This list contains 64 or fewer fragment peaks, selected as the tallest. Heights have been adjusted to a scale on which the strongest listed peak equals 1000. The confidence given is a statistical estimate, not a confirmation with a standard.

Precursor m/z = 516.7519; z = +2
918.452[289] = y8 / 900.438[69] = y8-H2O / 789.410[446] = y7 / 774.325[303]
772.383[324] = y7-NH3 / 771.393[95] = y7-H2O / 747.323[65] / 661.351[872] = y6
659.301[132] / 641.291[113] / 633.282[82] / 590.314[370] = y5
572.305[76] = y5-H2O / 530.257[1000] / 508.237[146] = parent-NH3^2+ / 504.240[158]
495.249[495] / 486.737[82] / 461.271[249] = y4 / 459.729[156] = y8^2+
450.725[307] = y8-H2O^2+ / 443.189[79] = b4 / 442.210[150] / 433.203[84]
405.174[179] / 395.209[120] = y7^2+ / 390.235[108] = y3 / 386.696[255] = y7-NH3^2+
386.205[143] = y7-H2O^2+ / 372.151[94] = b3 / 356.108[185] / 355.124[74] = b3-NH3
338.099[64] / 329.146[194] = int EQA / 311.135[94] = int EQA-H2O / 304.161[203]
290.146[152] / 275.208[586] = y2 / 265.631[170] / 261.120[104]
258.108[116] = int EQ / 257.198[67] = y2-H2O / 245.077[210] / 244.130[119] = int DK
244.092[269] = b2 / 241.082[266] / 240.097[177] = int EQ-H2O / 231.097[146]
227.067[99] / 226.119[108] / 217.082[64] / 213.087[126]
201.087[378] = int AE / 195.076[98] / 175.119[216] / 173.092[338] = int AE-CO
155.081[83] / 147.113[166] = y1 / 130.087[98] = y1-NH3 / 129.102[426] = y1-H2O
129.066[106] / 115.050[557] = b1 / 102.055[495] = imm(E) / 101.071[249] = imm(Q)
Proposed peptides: {"(carb)-AEQAEADKK": "firm, 99%"}
Modified residues: carbamylation on the N-terminus; Molecular formula: C41H69N13O18; Error: +0.9 ppm; Residues the ladder does not order: none

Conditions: The biological source of the sample is Homo sapiens. Recorded for this sample: fraction: 01. Digest: trypsin. Method used for fragmentation: HCD.